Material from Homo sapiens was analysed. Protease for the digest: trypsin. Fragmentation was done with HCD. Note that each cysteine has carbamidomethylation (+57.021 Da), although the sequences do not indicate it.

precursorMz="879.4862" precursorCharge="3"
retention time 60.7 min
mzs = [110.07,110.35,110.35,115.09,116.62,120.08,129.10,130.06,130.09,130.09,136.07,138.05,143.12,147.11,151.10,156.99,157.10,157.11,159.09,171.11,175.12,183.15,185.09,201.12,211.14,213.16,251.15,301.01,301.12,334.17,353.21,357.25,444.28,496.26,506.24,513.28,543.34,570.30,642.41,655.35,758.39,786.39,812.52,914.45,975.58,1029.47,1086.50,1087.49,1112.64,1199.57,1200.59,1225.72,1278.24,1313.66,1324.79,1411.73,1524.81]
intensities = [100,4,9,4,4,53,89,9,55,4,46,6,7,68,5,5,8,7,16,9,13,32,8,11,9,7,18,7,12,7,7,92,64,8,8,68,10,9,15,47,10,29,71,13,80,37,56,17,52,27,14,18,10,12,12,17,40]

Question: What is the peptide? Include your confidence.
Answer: RAIGDAAMQDGLLVLHYGLVVSPLK, secure, 99%

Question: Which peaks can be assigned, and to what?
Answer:
* 110.07 = imm H
* 129.10 = y1-18
* 130.09 = y1-17
* 136.07 = imm Y
* 143.12 = int(IG-28)
* 147.11 = y1
* 157.10 = int(SP-28)
* 171.11 = int(IG)
* 183.15 = int(PL-28)
* 185.09 = int(SP)
* 211.14 = int(PL)
* 213.16 = int(LV)
* 251.15 = int(LH)
* 357.25 = y3
* 444.28 = y4
* 513.28 = b5
* 543.34 = y5
* 642.41 = y6
* 655.35 = b7
* 758.39 = a8
* 786.39 = b8
* 812.52 = y8
* 914.45 = b9
* 975.58 = y9
* 1029.47 = b10
* 1086.50 = b11
* 1112.64 = y10
* 1199.57 = b12
* 1225.72 = y11
* 1324.79 = y12
* 1411.73 = b14
* 1524.81 = b15

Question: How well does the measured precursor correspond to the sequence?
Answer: Computed m/z 879.4913, giving -5.8 ppm error.

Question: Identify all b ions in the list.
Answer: b5, b7, b8, b9, b10, b11, b12, b14 and b15.